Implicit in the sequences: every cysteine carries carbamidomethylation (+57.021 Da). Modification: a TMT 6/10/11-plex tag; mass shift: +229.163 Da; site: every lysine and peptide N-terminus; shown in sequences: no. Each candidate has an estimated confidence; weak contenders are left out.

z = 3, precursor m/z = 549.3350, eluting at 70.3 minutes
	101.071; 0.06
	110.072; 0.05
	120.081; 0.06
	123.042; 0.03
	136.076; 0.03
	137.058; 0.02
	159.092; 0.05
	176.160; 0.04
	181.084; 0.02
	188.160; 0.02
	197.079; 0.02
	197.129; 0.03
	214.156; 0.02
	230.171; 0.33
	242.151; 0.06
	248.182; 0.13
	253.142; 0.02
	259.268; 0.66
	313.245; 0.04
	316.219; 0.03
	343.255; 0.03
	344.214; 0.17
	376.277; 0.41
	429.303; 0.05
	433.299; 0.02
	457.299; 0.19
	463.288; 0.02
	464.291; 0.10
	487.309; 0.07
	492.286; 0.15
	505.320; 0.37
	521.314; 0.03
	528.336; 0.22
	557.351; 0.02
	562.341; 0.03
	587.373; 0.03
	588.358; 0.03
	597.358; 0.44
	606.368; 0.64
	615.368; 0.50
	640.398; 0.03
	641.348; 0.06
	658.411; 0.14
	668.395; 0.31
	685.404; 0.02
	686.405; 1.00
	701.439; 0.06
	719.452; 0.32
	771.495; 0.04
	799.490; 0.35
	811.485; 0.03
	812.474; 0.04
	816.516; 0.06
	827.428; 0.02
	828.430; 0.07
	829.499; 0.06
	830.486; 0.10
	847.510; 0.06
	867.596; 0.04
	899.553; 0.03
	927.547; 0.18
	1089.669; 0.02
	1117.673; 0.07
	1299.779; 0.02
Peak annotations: 376.277: y_1 +K, 505.320: y_2 +E, 606.368: y_3 +T, 719.452: y_4 +L, 847.510: y_5 +Q, 344.214: b_1 +N, 457.299: b_2 +I, 528.336: b_3 +A, 615.368: b_4 +S, 686.405: b_5 +A, 799.490: b_6 +L, 927.547: b_7 +Q, 487.309: y_2-18, 588.358: y_3-18, 701.439: y_4-18, 829.499: y_5-18, 830.486: y_5-17, 597.358: b_4-18, 668.395: b_5-18, 316.219: a_1, 429.303: a_2, 587.373: a_4, 658.411: a_5, 771.495: a_6, 899.553: a_7, 214.156: internal LQ-28, 242.151: internal LQ, 101.071: immonium Q, 230.171: whole tag
Candidate sequences:
  NIASALQLTEK - very strong, 99%
Elemental formula: C67[13C]8H130N16[15N]2O22 | Precursor mass error: +0.9 ppm | Matched intensity: 75% | Cleavages seen: 10 of 10 | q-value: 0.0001 | From protein: Putative triphosphatase YjbK (yjbK, O31609) | Taxon: Bacillus subtilis | Precursor neutral mass: 1644.983 Da

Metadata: The sample derives from Bacillus subtilis PY79. Recorded for this sample: strain: PY79; material: mature spores; extract: high pH reversed-phase peptide fraction; fraction: 6. The digest was prepared with trypsin. Which instrument? Orbitrap Fusion.